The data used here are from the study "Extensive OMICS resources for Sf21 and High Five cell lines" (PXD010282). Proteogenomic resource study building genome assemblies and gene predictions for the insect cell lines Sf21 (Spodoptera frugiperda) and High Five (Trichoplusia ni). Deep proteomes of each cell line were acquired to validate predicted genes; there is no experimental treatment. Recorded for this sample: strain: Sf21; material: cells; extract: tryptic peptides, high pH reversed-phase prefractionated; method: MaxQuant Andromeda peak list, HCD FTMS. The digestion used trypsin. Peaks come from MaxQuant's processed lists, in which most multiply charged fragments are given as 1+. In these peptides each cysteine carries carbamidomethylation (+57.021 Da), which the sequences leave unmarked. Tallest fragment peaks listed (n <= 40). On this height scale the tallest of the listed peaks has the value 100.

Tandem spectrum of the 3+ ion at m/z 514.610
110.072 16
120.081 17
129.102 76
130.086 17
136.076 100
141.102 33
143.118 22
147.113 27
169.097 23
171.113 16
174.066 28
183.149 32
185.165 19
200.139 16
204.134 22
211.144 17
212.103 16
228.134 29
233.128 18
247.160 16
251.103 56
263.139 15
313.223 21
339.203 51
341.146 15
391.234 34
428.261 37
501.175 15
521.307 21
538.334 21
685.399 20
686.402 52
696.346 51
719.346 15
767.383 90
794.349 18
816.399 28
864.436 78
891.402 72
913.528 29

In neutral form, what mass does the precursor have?
1540.808 Da, found by subtracting 1.00728 from the m/z and multiplying the difference by 3.

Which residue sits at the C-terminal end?
Lysine, K.

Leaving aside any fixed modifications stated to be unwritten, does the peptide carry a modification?
No, none.

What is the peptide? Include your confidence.
AKPIQIPNECPFK (99%)

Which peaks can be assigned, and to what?
147.113 y1
391.234 y3
794.349 y6
891.402 y7
200.139 b2
538.334 b5
129.102 y1-H2O
130.086 y1-NH3
521.307 b5-NH3
120.081 imm(F)

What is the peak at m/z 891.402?
The signal at m/z 891.402 is annotated y7: the last 7 residues (PNECPFK), charge 1+.